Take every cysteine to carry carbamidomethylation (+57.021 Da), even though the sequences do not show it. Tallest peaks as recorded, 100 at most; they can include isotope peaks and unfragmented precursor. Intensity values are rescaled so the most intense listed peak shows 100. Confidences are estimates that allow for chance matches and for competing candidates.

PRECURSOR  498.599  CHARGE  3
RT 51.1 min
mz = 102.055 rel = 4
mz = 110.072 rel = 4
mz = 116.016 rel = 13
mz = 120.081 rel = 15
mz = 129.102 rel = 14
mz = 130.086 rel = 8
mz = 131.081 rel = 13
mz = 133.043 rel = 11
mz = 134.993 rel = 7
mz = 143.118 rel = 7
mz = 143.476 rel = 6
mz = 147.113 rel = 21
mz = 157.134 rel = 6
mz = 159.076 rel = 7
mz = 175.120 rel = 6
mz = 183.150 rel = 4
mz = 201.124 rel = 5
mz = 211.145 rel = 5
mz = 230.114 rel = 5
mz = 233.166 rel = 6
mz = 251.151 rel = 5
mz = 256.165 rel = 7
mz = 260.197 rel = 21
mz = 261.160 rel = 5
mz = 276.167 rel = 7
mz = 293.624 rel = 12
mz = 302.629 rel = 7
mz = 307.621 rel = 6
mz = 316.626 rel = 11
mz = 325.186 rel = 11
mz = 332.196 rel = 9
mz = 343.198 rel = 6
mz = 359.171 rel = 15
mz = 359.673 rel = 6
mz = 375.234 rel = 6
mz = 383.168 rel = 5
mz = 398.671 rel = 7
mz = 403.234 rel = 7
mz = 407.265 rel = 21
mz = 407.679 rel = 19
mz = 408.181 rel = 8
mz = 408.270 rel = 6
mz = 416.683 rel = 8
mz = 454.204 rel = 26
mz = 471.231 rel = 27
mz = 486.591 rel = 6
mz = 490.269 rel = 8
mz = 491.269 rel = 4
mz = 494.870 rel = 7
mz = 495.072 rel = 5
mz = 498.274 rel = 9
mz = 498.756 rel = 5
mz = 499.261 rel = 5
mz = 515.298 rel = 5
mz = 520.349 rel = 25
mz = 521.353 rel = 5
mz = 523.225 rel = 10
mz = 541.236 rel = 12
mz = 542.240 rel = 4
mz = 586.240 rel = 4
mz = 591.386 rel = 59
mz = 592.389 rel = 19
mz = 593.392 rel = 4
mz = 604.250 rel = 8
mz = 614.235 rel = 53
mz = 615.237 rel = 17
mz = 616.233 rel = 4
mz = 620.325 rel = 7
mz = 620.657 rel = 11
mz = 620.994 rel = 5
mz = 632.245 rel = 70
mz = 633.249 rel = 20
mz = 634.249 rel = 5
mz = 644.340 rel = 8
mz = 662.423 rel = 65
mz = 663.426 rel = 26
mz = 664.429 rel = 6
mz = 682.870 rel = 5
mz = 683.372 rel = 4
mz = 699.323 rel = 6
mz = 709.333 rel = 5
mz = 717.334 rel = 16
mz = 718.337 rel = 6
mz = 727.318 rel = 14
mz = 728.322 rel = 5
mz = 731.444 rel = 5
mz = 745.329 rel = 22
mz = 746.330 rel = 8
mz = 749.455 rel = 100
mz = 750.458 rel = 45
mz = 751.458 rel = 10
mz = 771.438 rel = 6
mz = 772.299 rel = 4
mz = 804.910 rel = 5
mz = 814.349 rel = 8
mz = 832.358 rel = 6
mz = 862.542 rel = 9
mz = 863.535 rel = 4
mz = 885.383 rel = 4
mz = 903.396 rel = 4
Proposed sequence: EDRACISAALFIK (prob. 0.99)
Modifications: only the fixed ones | Elemental formula: C65H108N18O20S | Calculated mass: 1492.7708 Da | Explained intensity: 76% | Protein's organism: Caenorhabditis elegans | Residues whose order the peaks leave open: D2-C5
Annotation: 147.113 -> y1 +K, 260.197 -> y2 +I, 407.265 -> y3 +F, 520.349 -> y4 +L, 591.386 -> y5 +A, 662.423 -> y6 +A, 749.455 -> y7 +S, 375.234 -> y7++, 862.542 -> y8 +I, 682.870 -> y12++, 632.245 -> b5, 316.626 -> b5++, 745.329 -> b6 +I, 832.358 -> b7 +S, 416.683 -> b7++, 903.396 -> b8 +A, 129.102 -> y1-H2O, 130.086 -> y1-NH3, 731.444 -> y7-H2O, 383.168 -> b3-H2O, 454.204 -> b4-H2O, 614.235 -> b5-H2O, 307.621 -> b5-H2O++, 727.318 -> b6-H2O, 814.349 -> b7-H2O, 407.679 -> b7-H2O++, 885.383 -> b8-H2O, 102.055 -> a1, 604.250 -> a5, 717.334 -> a6, 131.081 -> int. SA-CO, 159.076 -> int. SA, 201.124 -> int. IS, 230.114 -> int. SAA, 233.166 -> int. LF-CO, 256.165 -> int. AAL, 261.160 -> int. LF, 332.196 -> int. ALF, 343.198 -> int. ISAA, 403.234 -> int. AALF, 120.081 -> imm. F, 133.043 -> imm. C(cam), 408.181 -> b7-H2O++ iso1, 408.270 -> y3 iso1, 521.353 -> y4 iso1, 592.389 -> y5 iso1, 593.392 -> y5 iso2, 615.237 -> b5-H2O iso1, 633.249 -> b5 iso1, 634.249 -> b5 iso2, 663.426 -> y6 iso1, 664.429 -> y6 iso2, 683.372 -> y12++ iso1, 718.337 -> a6 iso1, 728.322 -> b6-H2O iso1, 746.330 -> b6 iso1, 750.458 -> y7 iso1, 751.458 -> y7 iso2

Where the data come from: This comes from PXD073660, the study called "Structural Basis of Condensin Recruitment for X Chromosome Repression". Taxon: Caenorhabditis elegans. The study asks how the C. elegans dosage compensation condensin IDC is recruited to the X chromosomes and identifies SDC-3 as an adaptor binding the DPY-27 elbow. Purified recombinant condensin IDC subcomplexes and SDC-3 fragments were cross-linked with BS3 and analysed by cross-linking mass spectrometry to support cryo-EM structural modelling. Recorded for this sample: treatment: BS3 cross-linking; dose: 0.5 mM BS3; extract: in-gel trypsin digest of cross-linked bands. Proteolysis: trypsin. Note that the instrument was Orbitrap Ascend.